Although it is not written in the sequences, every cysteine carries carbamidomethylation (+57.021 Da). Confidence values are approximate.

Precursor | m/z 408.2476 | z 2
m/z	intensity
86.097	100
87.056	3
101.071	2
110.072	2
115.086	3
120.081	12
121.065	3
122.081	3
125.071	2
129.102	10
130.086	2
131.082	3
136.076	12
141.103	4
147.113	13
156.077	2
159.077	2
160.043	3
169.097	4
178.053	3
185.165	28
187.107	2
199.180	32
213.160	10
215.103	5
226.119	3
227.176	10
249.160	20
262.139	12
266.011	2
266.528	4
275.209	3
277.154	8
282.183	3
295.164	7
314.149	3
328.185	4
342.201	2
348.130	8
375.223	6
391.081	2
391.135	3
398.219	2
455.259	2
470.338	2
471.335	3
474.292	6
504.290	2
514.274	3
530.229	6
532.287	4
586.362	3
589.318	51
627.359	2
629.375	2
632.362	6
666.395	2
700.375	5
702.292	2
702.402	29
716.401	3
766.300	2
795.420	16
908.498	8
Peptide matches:
1. IIDVIDK (25%)
2. ILDVLDK (25%)
3. LLDVLDK (25%)
4. LIDVLDK (25%)
Leucine and isoleucine cannot be told apart here.
Measured neutral mass: 814.481 Da
Identified fragments, assuming the first:
m/z 86.097: imm(L/I)
m/z 129.102: y1-H2O
m/z 130.086: y1-NH3
m/z 147.113: y1
m/z 185.165: internal VI-CO
m/z 187.107: internal DV-CO
m/z 199.180: a2
m/z 213.160: internal VI
m/z 215.103: internal DV
m/z 227.176: b2
m/z 262.139: y2
m/z 295.164: y5++
m/z 328.185: internal IDV
m/z 342.201: b3
m/z 375.223: y3
m/z 474.292: y4
m/z 589.318: y5
m/z 702.402: y6

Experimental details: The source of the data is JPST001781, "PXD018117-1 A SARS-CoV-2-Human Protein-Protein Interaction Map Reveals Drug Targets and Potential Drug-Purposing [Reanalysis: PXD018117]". Digest: trypsin. Source instrument: Q Exactive Plus.